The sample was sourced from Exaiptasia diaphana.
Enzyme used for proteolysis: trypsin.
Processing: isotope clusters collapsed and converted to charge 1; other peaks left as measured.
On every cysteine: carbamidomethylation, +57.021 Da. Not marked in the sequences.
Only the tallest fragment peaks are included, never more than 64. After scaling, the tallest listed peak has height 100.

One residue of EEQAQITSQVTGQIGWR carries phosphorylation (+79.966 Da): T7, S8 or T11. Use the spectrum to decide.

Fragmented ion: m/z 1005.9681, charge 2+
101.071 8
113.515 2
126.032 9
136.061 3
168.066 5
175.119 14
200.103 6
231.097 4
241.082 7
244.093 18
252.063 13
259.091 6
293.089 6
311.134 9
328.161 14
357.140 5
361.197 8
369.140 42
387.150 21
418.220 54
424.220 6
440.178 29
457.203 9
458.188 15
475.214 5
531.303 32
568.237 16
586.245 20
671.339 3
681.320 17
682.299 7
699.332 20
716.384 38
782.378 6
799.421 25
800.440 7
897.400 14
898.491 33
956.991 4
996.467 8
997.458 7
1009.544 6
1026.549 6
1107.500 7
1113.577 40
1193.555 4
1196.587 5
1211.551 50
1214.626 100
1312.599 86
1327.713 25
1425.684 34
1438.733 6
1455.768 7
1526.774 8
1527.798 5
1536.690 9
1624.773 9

Site assignment: T11 (EEQAQITSQVT[Phospho]GQIGWR). Compatible with y7 at 897.400 and y8 at 996.467: T11. Not compatible: S8. Evidence: y7 at 897.400, y8 at 996.467 and y10 at 1211.551. Fits T11. Does not fit T7.

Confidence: very strong, 99%
Labelled peaks: {"101.071": "imm(Q)", "175.119": "y1", "200.103": "int(QA)", "231.097": "a2", "241.082": "b2-H2O", "259.091": "b2", "328.161": "int(QAQ)", "361.197": "y2", "369.140": "b3-H2O", "387.150": "b3", "418.220": "y3", "440.178": "b4-H2O", "457.203": "int(EQAQ)", "458.188": "b4", "531.303": "y4", "568.237": "b5-H2O", "586.245": "b5", "671.339": "a6", "681.320": "b6-H2O", "682.299": "b6-NH3", "699.332": "b6", "716.384": "y6", "799.421": "y7-H3PO4", "897.400": "y7", "898.491": "y8-H3PO4", "996.467": "y8", "997.458": "parent-NH3²⁺", "1026.549": "y9-H3PO4", "1107.500": "y9-NH3", "1113.577": "y10-H3PO4", "1193.555": "y10-H2O", "1211.551": "y10", "1214.626": "y11-H3PO4", "1312.599": "y11", "1327.713": "y12-H3PO4", "1425.684": "y12", "1455.768": "y13-H3PO4", "1624.773": "y14"}